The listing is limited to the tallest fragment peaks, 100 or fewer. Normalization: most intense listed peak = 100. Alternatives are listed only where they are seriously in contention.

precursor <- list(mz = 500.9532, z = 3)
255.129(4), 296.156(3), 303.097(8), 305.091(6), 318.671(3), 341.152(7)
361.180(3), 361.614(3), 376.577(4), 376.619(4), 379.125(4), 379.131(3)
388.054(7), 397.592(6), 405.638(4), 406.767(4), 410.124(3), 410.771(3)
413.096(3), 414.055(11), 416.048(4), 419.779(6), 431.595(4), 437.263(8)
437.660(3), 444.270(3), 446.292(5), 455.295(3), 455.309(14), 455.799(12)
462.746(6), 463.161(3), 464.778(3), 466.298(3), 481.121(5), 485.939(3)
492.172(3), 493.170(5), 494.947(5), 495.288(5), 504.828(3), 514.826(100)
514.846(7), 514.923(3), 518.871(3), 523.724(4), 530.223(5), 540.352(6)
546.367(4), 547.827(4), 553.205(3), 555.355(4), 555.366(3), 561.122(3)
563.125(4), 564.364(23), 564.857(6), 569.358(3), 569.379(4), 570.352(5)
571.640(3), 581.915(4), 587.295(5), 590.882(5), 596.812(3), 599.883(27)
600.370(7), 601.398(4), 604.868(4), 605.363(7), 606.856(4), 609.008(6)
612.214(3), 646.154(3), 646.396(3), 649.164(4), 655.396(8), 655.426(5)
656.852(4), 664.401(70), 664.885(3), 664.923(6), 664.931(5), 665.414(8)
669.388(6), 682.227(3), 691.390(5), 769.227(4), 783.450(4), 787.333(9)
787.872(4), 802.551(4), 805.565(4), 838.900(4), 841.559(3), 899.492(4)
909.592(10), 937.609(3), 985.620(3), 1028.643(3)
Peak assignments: 546.367 y5, 802.551 y7, 466.298 y8 2+, 1028.643 y9, 514.826 y9 2+, 564.364 y10 2+, 376.577 y10 3+, 599.883 y11 2+, 664.401 y12 2+, 303.097 b2, 691.390 b12 2+, 555.355 y10-H2O 2+, 590.882 y11-H2O 2+, 655.396 y12-H2O 2+, 494.947 parent-H2O 3+, 495.288 parent-NH3 3+
Best candidate: (ac)-MEAVPEKKKKVAT
How sure: 99%
Modified residues: acetylation on the N-terminus
Chemical formula: C66H117N17O20S
Calculated mass: 1499.8382 Da
Error: -0.3 ppm
Explained intensity: 41%
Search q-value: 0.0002
Taxon: Mus musculus
Residues whose order the peaks leave open: K9-A12

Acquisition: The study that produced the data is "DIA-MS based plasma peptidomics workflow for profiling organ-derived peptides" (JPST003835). Origin (species): Mus musculus. The sample: material: pancreas; extract: endogenous peptide extract. No protease was used to prepare these peptides. Instrument used: timsTOF HT.